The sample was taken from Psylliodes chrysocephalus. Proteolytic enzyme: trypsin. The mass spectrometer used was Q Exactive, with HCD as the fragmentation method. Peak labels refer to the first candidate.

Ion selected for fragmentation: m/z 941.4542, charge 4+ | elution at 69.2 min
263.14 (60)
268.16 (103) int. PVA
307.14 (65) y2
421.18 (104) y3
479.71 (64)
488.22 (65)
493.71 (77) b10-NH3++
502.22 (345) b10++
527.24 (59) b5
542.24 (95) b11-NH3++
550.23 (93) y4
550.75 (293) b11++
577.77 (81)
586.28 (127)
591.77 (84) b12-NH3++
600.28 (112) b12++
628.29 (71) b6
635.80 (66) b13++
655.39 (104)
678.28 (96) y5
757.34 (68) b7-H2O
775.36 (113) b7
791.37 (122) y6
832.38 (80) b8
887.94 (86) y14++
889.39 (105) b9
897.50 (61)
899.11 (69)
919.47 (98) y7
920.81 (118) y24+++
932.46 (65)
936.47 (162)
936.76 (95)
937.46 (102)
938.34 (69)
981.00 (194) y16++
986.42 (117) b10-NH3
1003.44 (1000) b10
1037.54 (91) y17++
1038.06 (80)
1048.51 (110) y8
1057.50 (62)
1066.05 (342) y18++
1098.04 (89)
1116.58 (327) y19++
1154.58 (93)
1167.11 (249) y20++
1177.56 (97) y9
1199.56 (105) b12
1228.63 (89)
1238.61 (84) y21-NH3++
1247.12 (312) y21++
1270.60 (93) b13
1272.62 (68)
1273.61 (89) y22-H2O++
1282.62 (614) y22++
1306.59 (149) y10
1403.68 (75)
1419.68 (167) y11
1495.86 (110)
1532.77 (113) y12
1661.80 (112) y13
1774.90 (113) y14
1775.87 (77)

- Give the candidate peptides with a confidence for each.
  AGHFNTFGGNPVAC(+57.02)TTGLSVLEIIEEEKLQENC(+57.02)K
Probability: 99%

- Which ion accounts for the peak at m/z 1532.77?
  m/z 1532.77 is due to y12, that is, the last 12 residues (IIEEEKLQENCK), charge 1+.